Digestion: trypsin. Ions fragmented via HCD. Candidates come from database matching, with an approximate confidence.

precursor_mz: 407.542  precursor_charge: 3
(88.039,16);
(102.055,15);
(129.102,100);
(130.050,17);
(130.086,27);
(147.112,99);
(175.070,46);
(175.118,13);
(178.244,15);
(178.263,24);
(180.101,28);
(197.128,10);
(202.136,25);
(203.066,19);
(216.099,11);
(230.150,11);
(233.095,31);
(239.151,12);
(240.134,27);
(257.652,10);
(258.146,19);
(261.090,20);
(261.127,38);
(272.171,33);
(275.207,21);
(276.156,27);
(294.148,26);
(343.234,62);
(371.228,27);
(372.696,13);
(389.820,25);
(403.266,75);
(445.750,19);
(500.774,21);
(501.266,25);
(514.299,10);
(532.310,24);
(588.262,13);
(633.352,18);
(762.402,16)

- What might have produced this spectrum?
  1. DSQKETEGAKK	near certain

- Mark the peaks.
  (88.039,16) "a1";
(102.055,15) "immonium E";
(129.102,100) "y1-H2O";
(130.050,17) "unassigned";
(130.086,27) "y1-NH3";
(147.112,99) "y1";
(175.070,46) "a2";
(175.118,13) "unassigned";
(178.244,15) "unassigned";
(178.263,24) "unassigned";
(180.101,28) "unassigned";
(197.128,10) "unassigned";
(202.136,25) "y4++";
(203.066,19) "b2";
(216.099,11) "int(SQ)";
(230.150,11) "unassigned";
(233.095,31) "unassigned";
(239.151,12) "unassigned";
(240.134,27) "unassigned";
(257.652,10) "y5-H2O++";
(258.146,19) "y5-NH3++";
(261.090,20) "unassigned";
(261.127,38) "unassigned";
(272.171,33) "unassigned";
(275.207,21) "y2";
(276.156,27) "unassigned";
(294.148,26) "unassigned";
(343.234,62) "unassigned";
(371.228,27) "unassigned";
(372.696,13) "y7-H2O++";
(389.820,25) "unassigned";
(403.266,75) "y4";
(445.750,19) "y8++";
(500.774,21) "y9-H2O++";
(501.266,25) "y9-NH3++";
(514.299,10) "y5-H2O";
(532.310,24) "y5";
(588.262,13) "b5";
(633.352,18) "y6";
(762.402,16) "y7"

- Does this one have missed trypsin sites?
  Missed cleavage count: 2; located after K4 and K10.

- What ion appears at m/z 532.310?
  Ion: y5. m/z: 532.310. Corresponds to the last 5 residues (EGAKK), charge 1+.

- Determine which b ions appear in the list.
  b2 and b5.

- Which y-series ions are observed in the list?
  y1, y2, y4, y5, y6, y7 and y8.